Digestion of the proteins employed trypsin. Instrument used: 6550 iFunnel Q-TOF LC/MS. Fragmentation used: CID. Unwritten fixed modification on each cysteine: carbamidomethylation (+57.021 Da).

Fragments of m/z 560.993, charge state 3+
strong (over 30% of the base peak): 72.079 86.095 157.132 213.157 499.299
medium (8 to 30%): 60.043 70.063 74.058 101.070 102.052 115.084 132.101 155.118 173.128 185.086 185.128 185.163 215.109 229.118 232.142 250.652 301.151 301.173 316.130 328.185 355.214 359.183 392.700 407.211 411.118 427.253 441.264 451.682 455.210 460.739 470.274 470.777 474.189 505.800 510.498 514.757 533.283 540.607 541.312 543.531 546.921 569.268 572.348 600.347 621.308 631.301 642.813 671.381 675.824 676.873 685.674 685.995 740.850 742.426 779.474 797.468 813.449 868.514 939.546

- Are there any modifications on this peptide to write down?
  Negative.

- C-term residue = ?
  Arginine, R.

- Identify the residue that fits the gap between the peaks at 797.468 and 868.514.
  It works out to 71.046, which fits alanine (A) (residue mass 71.037).

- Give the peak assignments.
  imm. S (60.043), imm. P (70.063), imm. V (72.079), imm. L/I (86.095), a2 (185.163), b2 (213.157), int DI (229.118), y2 (232.142), int SAAA (301.151), int LVD (328.185), b4 (427.253), y5 (499.299), y6 (600.347), y7 (671.381), y15-NH3(2+) (676.873), y8 (742.426), b8-H2O (779.474), b8 (797.468), y9 (813.449), b9 (868.514), b10 (939.546)

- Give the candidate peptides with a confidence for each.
  1. VLVDIVSAAAAATPGLGR [0.99]

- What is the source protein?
  dynamin GTPase (L484_012638, W9SHM5, Morus notabilis), residues 438 to 455.

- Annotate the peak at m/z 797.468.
  m/z 797.468, ion b8, the first 8 residues (VLVDIVSA), charge 1+.